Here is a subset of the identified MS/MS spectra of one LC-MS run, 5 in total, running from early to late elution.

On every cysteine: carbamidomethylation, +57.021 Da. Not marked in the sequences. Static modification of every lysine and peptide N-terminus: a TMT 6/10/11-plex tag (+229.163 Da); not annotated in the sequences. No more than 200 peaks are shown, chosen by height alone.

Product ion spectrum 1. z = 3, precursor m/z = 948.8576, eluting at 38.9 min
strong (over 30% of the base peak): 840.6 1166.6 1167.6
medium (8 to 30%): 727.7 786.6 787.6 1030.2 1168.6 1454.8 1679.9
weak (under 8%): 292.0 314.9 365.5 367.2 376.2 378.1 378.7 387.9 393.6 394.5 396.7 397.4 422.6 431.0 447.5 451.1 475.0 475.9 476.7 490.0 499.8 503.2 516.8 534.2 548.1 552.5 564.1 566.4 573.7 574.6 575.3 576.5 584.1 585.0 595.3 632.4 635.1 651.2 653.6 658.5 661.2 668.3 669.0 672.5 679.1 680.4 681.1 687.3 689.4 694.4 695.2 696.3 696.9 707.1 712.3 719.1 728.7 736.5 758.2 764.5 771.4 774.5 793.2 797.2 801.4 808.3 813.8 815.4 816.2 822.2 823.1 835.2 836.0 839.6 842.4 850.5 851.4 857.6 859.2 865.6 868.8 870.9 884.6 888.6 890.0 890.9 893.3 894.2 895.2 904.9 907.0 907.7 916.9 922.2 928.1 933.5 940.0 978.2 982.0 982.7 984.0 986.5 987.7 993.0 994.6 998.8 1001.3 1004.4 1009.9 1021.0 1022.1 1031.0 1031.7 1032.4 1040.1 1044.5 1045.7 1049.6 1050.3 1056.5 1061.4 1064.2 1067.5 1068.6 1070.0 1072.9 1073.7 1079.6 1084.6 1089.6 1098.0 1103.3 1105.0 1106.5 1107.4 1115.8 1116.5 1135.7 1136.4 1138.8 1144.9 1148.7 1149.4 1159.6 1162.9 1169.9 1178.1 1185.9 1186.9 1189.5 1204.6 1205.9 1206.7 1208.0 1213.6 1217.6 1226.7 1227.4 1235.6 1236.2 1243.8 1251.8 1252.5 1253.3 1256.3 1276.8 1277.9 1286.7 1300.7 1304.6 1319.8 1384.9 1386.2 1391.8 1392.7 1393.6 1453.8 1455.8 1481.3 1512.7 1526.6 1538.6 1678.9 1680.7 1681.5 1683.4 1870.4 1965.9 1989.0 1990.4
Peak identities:
376.2	y1
786.6	y5
857.6	y6
1453.8	y11
727.7	y11++
1678.9	y14
893.3	b7
1166.6	b10
1391.8	b13
994.6	b18++
1030.2	b19++
Top candidate: TSSSSLTSSVPGAPQLEEAPLTVK, probability 0.90
Modifications: only the fixed ones
Elemental formula: C118[13C]8H212N28[15N]2O43
From protein: Segment polarity protein dishevelled homolog DVL-1 (DVL1, O14640)
Measured neutral mass: 2843.551 Da

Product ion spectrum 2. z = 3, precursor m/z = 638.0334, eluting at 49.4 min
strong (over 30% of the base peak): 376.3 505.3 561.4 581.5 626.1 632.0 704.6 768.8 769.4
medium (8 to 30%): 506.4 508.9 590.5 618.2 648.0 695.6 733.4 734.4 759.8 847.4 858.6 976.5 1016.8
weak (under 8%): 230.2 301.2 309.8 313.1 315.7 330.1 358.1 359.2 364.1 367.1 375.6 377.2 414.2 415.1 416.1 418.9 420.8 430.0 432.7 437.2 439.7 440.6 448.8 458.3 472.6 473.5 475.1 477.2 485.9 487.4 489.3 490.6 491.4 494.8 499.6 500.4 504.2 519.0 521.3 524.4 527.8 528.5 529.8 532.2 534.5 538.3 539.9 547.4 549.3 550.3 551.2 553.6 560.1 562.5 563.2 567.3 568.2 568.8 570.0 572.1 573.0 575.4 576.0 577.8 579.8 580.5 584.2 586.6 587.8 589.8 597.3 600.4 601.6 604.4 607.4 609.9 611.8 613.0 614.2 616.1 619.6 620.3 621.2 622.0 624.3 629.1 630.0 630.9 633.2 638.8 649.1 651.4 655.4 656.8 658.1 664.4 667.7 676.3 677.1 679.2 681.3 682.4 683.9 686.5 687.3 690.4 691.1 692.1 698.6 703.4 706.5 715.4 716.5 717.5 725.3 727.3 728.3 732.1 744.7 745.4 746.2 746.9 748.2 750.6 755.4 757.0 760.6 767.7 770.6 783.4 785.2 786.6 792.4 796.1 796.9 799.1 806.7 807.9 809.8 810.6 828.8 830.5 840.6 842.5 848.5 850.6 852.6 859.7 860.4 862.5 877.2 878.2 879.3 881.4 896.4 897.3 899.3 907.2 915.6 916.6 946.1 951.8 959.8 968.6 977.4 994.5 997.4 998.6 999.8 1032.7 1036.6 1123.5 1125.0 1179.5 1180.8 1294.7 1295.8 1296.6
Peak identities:
376.3	y1
505.3	y2
309.8	y3++
733.4	y4
527.8	y7++
676.3	y10++
561.4	b3
745.4	b5
858.6	b6
915.6	b7
458.3	b7++
1016.8	b8
508.9	b8++
590.5	b9++
1294.7	b10
648.0	b10++
704.6	b11++
768.8	b12++
487.4	y2-H2O
715.4	y4-H2O
420.8	b6-H2O++
998.6	b8-H2O
581.5	b9-H2O++
695.6	b11-H2O++
759.8	b12-H2O++
632.0	p-H2O+++
377.2	y1 M+1
506.4	y2 M+1
562.5	b3 M+1
859.7	b6 M+1
916.6	b7 M+1
1295.8	b10 M+1
Top candidate: ALFPSLGTYDLEK, probability 0.99
Modifications: only the fixed ones
Elemental formula: C84[13C]8H144N16[15N]2O25
From protein: Endogenous retroviral envelope protein HEMO (ERVMER34-1, Q9H9K5)
Measured neutral mass: 1911.078 Da

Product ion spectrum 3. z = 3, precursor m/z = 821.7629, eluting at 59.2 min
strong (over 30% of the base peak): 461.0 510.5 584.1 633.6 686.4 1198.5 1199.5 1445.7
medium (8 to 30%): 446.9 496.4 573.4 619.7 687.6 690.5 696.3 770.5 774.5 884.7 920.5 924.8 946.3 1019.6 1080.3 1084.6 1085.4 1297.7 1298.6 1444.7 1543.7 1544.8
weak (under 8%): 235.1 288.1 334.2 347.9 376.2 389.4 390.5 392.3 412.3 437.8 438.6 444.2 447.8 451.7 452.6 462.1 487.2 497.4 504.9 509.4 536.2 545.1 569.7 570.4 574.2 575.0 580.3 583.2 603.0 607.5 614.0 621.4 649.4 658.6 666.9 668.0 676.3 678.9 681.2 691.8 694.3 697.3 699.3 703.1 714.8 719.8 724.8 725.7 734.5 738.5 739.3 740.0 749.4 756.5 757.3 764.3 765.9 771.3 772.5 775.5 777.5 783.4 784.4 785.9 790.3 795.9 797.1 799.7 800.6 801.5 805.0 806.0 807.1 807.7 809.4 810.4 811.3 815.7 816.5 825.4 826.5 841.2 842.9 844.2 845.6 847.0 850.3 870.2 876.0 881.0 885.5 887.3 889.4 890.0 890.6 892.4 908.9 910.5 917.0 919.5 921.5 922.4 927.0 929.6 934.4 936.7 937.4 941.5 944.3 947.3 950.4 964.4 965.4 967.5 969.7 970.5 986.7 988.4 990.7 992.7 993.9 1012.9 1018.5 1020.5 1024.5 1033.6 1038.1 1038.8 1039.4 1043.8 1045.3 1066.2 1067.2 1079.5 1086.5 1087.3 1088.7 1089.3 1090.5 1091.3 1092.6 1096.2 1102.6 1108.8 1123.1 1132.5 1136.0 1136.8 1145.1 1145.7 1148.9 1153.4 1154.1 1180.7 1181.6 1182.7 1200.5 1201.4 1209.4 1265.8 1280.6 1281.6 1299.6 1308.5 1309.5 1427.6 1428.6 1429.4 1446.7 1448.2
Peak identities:
389.4	y3
536.2	y4
696.3	y5
825.4	y6
1084.6	y8
1198.5	y9
1297.7	y10
1444.7	y11
1543.7	y12
772.5	y12++
946.3	y15++
573.4	b3
686.4	b4
783.4	b5
920.5	b6
461.0	b6++
1019.6	b7
510.5	b7++
584.1	b8++
633.6	b9++
690.5	b10++
770.5	b11++
884.7	b13++
1038.1	b15++
1088.7	b16++
574.2	b3 M+1
687.6	b4 M+1
697.3	y5 M+1
784.4	b5 M+1
826.5	y6 M+1
921.5	b6 M+1
1020.5	b7 M+1
1085.4	y8 M+1
1199.5	y9 M+1
1298.6	y10 M+1
1445.7	y11 M+1
1544.8	y12 M+1
Top candidate: TLELPHVFVNCVECFTLR, probability 0.99
Modifications: only the fixed ones
Elemental formula: C108[13C]4H176N27[15N]O30S2
From protein: Origin recognition complex subunit 5 (ORC5, O43913)
Measured neutral mass: 2462.267 Da

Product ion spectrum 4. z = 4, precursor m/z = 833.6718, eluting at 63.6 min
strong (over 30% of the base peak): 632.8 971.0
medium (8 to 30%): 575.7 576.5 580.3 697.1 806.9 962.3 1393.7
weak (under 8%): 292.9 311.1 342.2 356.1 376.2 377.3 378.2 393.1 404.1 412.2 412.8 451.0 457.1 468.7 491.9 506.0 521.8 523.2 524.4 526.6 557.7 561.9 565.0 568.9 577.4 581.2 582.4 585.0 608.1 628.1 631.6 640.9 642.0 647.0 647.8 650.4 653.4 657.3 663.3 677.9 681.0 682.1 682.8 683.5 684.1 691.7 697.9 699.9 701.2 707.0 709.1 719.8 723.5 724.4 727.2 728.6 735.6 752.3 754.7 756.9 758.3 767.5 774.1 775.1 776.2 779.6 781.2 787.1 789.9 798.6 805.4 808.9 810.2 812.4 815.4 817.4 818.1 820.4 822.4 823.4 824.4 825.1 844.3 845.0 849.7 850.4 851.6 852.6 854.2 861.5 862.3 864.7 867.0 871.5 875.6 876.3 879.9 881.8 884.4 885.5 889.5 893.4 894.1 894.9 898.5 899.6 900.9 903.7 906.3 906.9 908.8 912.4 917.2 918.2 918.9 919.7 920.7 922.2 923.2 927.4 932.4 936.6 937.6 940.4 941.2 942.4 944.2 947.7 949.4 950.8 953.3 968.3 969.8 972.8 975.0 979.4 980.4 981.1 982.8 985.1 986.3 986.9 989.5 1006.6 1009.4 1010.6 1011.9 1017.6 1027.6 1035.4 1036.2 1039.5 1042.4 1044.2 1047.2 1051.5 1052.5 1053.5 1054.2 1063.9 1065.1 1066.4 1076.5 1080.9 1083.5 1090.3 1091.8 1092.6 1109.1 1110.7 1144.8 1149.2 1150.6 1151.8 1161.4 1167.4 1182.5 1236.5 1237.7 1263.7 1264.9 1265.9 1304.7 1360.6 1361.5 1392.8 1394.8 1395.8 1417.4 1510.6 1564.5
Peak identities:
376.2	y1
523.2	y2
580.3	y3
898.5	y6
557.7	y8++
806.9	y13++
893.4	y15++
823.4	b5
1051.5	b7
1150.6	b8
575.7	b8++
1263.7	b9
632.8	b9++
1392.8	b10
697.1	b10++
817.4	b13++
962.3	y17-NH3++
377.3	y1 M+1
824.4	b5 M+1
899.6	y6 M+1
1052.5	b7 M+1
1264.9	b9 M+1
Top candidate: TDYTLLDVLEPGSSPSDPTDTGNFGFK, probability 0.99
Modifications: only the fixed ones
Elemental formula: C143[13C]8H229N31[15N]2O51
From protein: Gasdermin-A (GSDMA, Q96QA5)
Measured neutral mass: 3330.658 Da

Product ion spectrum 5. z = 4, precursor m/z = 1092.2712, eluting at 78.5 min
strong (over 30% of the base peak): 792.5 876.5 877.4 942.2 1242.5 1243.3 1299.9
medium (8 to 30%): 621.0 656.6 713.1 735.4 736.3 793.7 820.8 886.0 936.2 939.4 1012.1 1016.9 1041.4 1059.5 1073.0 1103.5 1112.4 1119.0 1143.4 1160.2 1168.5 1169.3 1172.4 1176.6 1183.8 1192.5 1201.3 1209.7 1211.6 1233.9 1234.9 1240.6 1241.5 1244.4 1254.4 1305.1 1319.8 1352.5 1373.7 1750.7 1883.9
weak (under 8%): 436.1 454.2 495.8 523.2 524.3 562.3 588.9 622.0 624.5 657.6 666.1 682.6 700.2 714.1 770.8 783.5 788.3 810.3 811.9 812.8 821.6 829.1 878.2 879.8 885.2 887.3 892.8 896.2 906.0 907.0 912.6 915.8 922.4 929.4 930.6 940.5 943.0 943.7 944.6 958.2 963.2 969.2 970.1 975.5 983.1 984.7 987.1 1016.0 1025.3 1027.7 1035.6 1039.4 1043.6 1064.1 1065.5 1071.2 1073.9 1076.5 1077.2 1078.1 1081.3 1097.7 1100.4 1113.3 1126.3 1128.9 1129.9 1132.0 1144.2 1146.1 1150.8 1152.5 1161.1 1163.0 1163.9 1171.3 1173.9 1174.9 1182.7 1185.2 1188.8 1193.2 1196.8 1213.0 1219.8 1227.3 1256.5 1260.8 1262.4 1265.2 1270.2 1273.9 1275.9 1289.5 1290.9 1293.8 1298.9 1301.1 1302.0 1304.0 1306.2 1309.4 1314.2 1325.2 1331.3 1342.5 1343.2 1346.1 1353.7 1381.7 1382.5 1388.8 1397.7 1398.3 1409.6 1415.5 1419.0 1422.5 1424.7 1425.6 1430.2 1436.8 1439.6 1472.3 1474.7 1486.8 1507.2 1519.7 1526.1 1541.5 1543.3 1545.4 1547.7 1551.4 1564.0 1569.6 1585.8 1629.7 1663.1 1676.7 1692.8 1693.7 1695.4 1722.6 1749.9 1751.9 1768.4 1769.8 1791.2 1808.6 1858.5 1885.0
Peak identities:
735.4	y4
792.5	y5
939.4	y6
1242.5	y18++
1240.6	b8
621.0	b8++
1424.7	b10
713.1	b10++
1769.8	b13
942.2	b14++
1112.4	b17++
1168.5	b18++
736.3	y4 M+1
940.5	y6 M+1
1241.5	b8 M+1
Top candidate: CWTYETAVALDTEIPNELPYNDYFEYFGPDFK, probability 0.90
Modifications: only the fixed ones
Elemental formula: C199[13C]8H287N39[15N]2O61S
From protein: Histone deacetylase 1 (HDAC1, Q13547)
Measured neutral mass: 4365.056 Da

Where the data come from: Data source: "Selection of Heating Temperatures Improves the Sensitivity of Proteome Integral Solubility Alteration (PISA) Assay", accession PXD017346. Species of origin: Homo sapiens. The study evaluates how the choice of heating temperatures affects the sensitivity of the proteome integral solubility alteration (PISA) thermal shift assay. Human cell line lysate was treated with a ligand (here 10 mM NAD) or control, heated at selected temperatures (52 and 54 °C), and the soluble fractions were compared by TMT-based quantitative proteomics. Sample conditions: material: cell line lysate. The protease used was trypsin. For these measurements the instrument was Orbitrap Fusion and fragmentation was done by CID. Low-resolution MS/MS; allow 0.5 m/z on fragment masses.